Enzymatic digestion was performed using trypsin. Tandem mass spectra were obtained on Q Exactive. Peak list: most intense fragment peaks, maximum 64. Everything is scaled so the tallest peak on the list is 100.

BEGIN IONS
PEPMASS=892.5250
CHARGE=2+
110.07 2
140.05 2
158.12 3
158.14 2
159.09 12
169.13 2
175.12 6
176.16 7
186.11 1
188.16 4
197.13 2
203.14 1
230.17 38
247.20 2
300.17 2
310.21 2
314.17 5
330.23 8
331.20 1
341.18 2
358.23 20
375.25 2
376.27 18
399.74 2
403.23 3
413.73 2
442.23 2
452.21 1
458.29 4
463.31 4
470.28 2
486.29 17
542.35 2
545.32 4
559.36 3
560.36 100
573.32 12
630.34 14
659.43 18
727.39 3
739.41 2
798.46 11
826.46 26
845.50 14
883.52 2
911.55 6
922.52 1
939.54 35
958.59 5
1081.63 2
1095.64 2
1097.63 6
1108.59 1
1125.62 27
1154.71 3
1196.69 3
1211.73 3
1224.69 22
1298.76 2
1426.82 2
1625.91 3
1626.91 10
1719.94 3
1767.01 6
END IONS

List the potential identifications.
[TMT6plex]-QQSGPVIWVPSK[TMT6plex], 0.99

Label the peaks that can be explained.
560.36: y3, 230.17: whole tag, 939.54: b7, 1125.62: b8, 826.46: b6, 1224.69: b9, 358.23: b1, 659.43: y4, 376.27: y1, 486.29: b2, 630.34: b4, 845.50: y5, 573.32: b3, 159.09: imm(W), 798.46: a6, 330.23: a1, 911.55: a7, 1097.63: a8, 958.59: y6, 458.29: a2, 463.31: y2, 545.32: a3, 1154.71: y8, 727.39: b5, 1196.69: a9, 1211.73: y9, 883.52: precursor-18(2+), 1298.76: y10, 310.21: int(PVI), 542.35: y3-18, 169.13: int(PV-28), 300.17: int(IW), 1426.82: y11, 197.13: int(PV), 341.18: int(SGPV), 1108.59: b8-17, 922.52: b7-17